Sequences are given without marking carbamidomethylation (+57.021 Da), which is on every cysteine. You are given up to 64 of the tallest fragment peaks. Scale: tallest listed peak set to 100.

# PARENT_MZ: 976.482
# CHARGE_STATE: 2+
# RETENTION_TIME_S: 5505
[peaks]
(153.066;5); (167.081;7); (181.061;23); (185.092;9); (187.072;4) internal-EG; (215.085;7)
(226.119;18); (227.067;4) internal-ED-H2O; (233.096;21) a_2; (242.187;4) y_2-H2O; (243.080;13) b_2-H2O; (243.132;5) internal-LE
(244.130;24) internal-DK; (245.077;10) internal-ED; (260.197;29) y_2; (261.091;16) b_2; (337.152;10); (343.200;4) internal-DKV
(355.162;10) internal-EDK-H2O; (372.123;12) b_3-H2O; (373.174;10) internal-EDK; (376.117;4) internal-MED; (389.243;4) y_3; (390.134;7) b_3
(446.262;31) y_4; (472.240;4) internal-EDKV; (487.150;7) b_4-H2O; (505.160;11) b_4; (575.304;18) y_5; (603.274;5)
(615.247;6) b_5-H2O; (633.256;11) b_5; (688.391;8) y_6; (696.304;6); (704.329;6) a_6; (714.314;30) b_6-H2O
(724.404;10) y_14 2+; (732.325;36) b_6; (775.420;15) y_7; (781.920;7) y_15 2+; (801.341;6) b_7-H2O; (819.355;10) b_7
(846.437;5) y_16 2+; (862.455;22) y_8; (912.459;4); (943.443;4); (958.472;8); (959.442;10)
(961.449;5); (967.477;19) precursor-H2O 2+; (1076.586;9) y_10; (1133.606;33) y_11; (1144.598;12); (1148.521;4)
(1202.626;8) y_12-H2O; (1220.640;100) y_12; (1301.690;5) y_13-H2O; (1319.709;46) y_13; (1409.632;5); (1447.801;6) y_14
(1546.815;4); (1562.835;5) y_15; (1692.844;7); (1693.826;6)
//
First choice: EMEDKVSGTLSSLEGELK
Confidence: 0.99
Mods: none | Share of listed intensity explained: 81% | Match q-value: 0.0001 | Observed mass: 1950.949 Da | Order taken from the database: E1-M2, T9-L10, L17-K18

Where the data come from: Sample species: Bombyx mori. Recorded for this sample: material: whole animal; time: egg, freshly laid (white); stage: egg. Peptides were produced with trypsin as the protease. The spectra come from Orbitrap Exploris 480, and fragmentation was by HCD.